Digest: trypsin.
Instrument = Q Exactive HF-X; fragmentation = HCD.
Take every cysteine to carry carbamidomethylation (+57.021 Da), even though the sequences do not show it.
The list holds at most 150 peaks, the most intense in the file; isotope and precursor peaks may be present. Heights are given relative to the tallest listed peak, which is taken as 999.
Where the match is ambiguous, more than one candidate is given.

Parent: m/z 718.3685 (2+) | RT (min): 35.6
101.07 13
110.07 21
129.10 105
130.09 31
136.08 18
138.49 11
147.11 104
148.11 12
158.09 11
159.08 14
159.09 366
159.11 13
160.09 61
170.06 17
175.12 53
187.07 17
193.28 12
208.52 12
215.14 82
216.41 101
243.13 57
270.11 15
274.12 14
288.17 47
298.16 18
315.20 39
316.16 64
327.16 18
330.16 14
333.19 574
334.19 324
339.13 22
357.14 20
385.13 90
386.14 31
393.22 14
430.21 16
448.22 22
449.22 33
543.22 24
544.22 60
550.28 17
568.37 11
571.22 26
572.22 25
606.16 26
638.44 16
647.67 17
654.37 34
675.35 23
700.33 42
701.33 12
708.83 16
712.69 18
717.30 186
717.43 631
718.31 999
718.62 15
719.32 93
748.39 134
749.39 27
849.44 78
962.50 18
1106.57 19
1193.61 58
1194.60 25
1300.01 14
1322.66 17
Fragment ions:
y8+	748.39
y1-H2O+	129.10
y1+	147.11
a2+	215.14
y9+	849.44
y13+	1193.61
b2+	243.13
y1-NH3+	130.09
y8+ iso1	749.39
y13+ iso1	1194.60
y12+	1106.57
y10+	962.50
y6+	550.28
y14+	1322.66
b3+	330.16
y1+ iso1	148.11
Peptide matches:
1) IESGSITPTTGTSGK, 0.99
Modified residues: none
Chemical formula: C59H102N16O25
Error: +1.6 ppm
Share of listed intensity explained: 15%
Precursor neutral mass: 1434.722 Da
Residues the ladder does not order: G4-S5, P8-T9, T10-G14